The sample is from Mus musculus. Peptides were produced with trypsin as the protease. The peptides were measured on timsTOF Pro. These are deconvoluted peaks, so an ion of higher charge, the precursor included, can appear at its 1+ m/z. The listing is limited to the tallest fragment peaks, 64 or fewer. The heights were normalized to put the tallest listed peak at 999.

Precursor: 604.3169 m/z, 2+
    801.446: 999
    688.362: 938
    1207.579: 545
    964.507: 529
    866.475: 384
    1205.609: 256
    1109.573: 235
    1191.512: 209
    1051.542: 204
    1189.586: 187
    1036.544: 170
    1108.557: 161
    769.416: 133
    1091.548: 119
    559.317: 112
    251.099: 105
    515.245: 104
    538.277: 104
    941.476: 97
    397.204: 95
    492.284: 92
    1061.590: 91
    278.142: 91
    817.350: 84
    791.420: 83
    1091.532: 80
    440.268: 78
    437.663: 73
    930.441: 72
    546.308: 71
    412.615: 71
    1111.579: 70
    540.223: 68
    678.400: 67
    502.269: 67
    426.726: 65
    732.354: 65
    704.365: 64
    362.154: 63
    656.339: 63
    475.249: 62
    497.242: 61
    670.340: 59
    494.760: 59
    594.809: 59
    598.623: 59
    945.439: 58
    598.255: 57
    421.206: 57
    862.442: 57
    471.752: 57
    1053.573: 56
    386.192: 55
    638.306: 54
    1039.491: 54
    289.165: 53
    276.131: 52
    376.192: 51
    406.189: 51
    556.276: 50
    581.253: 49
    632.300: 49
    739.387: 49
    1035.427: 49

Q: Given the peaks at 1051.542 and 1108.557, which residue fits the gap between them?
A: Taking the difference yields 57.015, in agreement with glycine (G), residue mass 57.021.

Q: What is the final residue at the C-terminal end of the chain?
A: That is lysine (K).

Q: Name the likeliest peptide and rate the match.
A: VGSYLEQQGVK, 0.99

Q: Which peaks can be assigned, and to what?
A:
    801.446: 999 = y7
    688.362: 938 = y6
    1207.579: 545 = unknown
    964.507: 529 = y8
    866.475: 384 = unknown
    1205.609: 256 = unknown
    1109.573: 235 = unknown
    1191.512: 209 = unknown
    1051.542: 204 = y9
    1189.586: 187 = unknown
    1036.544: 170 = unknown
    1108.557: 161 = y10
    769.416: 133 = unknown
    1091.548: 119 = unknown
    559.317: 112 = y5
    251.099: 105 = unknown
    515.245: 104 = unknown
    538.277: 104 = unknown
    941.476: 97 = unknown
    397.204: 95 = unknown
    492.284: 92 = unknown
    1061.590: 91 = unknown
    278.142: 91 = unknown
    817.350: 84 = unknown
    791.420: 83 = unknown
    1091.532: 80 = y10-NH3
    440.268: 78 = unknown
    437.663: 73 = unknown
    930.441: 72 = unknown
    546.308: 71 = unknown
    412.615: 71 = unknown
    1111.579: 70 = unknown
    540.223: 68 = unknown
    678.400: 67 = unknown
    502.269: 67 = b5-H2O
    426.726: 65 = unknown
    732.354: 65 = unknown
    704.365: 64 = unknown
    362.154: 63 = unknown
    656.339: 63 = unknown
    475.249: 62 = unknown
    497.242: 61 = unknown
    670.340: 59 = unknown
    494.760: 59 = unknown
    594.809: 59 = unknown
    598.623: 59 = unknown
    945.439: 58 = b9-NH3
    598.255: 57 = unknown
    421.206: 57 = internal GSYL
    862.442: 57 = unknown
    471.752: 57 = unknown
    1053.573: 56 = unknown
    386.192: 55 = unknown
    638.306: 54 = unknown
    1039.491: 54 = unknown
    289.165: 53 = unknown
    276.131: 52 = unknown
    376.192: 51 = unknown
    406.189: 51 = unknown
    556.276: 50 = unknown
    581.253: 49 = unknown
    632.300: 49 = unknown
    739.387: 49 = unknown
    1035.427: 49 = unknown

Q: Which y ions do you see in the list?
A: y5, y6, y7, y8, y9 and y10.

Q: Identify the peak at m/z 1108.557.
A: The ion observed at m/z 1108.557 is y10. It represents the last 10 residues (GSYLEQQGVK), charge 1+.

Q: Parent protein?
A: Thioredoxin reductase 3 (Txnrd3, Q99MD6), residues 389 to 399.